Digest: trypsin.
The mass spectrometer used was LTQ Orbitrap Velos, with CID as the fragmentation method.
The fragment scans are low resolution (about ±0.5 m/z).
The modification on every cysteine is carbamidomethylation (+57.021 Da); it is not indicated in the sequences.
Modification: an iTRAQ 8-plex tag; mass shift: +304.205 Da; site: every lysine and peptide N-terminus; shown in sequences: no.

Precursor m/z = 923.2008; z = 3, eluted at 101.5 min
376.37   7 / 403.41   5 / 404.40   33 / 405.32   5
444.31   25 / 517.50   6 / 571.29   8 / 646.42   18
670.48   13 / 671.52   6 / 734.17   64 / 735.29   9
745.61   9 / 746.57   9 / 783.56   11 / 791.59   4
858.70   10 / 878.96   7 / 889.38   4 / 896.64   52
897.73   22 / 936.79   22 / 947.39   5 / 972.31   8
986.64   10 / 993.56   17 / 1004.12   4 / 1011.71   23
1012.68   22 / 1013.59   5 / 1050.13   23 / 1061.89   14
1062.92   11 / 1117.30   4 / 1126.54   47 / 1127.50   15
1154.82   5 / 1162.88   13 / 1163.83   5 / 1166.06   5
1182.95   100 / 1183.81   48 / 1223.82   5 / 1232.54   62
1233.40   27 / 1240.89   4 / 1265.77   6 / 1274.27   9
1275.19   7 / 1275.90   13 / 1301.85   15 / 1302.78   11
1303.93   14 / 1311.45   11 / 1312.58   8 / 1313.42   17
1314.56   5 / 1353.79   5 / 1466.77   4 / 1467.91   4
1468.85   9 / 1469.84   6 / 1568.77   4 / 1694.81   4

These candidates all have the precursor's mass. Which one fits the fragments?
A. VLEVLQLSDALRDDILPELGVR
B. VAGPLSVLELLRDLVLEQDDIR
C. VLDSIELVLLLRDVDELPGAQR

A = VLEVLQLSDALRDDILPELGVR. Looking at matched b and y ions, we get 22 for A, 8 for B and 5 for C.

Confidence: 99%
Interpreted peaks: 376.37 (a(1)), 404.40 (b(1)), 405.32 (b(1) M+1), 444.31 (y(4)), 517.50 (b(2)), 646.42 (b(3)), 670.48 (y(6)), 671.52 (y(6) M+1), 734.17 (y(13)²⁺), 745.61 (b(4)), 783.56 (y(7)), 791.59 (y(14)²⁺), 858.70 (b(5)), 878.96 (b(13)²⁺), 896.64 (y(8)), 897.73 (y(8) M+1), 936.79 (b(14)²⁺), 986.64 (b(6)), 993.56 (b(15)²⁺ or y(9)-H2O), 1011.71 (y(9)), 1061.89 (y(19)²⁺), 1117.30 (y(20)-H2O²⁺), 1126.54 (y(20)²⁺ or y(10)), 1162.88 (b(18)²⁺), 1182.95 (y(21)²⁺), 1265.77 (y(11)-NH3), 1301.85 (b(9)), 1302.78 (b(9) M+1), 1466.77 (y(13)), 1467.91 (b(11)-H2O)